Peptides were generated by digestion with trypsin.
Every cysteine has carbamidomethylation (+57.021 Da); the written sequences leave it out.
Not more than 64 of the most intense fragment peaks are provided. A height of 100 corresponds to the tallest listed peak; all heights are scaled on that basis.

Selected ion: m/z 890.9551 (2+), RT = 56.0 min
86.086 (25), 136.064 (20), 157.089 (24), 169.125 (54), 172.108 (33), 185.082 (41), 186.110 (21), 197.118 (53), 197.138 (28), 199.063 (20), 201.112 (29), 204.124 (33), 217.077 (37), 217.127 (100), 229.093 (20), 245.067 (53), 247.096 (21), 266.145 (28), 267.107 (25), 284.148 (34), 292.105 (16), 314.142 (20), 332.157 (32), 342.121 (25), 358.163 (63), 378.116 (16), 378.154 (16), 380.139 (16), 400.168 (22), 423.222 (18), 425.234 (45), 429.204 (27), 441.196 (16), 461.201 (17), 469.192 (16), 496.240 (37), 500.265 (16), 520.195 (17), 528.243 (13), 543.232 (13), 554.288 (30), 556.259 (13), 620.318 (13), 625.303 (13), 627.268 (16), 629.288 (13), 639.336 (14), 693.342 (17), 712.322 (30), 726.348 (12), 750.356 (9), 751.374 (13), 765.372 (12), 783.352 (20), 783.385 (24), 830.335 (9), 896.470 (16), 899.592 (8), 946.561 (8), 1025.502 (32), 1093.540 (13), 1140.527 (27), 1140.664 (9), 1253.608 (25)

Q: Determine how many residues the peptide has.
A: Residue count: 16.

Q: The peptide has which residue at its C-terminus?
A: Lysine, symbol K.

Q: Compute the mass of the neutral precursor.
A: It comes to 1779.896 Da, via (m/z − 1.00728) × 2.

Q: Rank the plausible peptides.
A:
#1 MLSPVIDELASEYEGK (confidence 99%)

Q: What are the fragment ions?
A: 314.142 b3-H2O+; 332.157 b3+; 429.204 b4+; 496.240 y4+; 625.303 y5+; 712.322 y6+; 765.372 y7-H2O+; 783.352 y7+; 896.470 y8+; 1025.502 y9+; 1140.527 y10+; 1253.608 y11+